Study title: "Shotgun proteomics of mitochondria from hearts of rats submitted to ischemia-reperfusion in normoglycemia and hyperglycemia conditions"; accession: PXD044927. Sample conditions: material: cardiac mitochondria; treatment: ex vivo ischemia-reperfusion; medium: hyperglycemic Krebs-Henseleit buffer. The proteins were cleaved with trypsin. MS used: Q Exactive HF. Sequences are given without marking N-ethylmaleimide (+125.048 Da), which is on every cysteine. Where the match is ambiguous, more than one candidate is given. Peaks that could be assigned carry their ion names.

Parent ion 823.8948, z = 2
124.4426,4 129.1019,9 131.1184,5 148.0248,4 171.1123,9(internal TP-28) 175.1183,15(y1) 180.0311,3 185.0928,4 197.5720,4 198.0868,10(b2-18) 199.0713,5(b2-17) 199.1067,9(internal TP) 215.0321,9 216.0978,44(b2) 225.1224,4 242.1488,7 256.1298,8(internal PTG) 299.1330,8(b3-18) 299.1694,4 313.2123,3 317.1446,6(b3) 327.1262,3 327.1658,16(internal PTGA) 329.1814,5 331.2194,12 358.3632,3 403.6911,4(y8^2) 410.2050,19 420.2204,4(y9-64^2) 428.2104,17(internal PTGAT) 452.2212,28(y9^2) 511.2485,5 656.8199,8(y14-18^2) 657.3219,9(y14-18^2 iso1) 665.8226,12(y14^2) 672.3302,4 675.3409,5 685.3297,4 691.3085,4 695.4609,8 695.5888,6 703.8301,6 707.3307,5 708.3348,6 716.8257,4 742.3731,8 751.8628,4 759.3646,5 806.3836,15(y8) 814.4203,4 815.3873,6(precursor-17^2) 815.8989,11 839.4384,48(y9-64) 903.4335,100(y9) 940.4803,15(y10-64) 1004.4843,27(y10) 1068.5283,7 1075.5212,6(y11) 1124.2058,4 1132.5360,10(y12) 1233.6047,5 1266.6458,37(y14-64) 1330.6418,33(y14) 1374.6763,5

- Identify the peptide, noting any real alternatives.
    NTTPTGATPPAGM[Oxidation]ASTR, 0.99

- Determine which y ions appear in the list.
  y1, y8, y9, y10, y11, y12 and y14.

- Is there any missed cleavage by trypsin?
  The peptide contains none.

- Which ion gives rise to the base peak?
  At m/z 903.4335 the ion is y9, which denotes the last 9 residues (PPAGMASTR), charge 1+.

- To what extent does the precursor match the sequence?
  The error is +1.3 ppm relative to the theoretical m/z of 823.8938.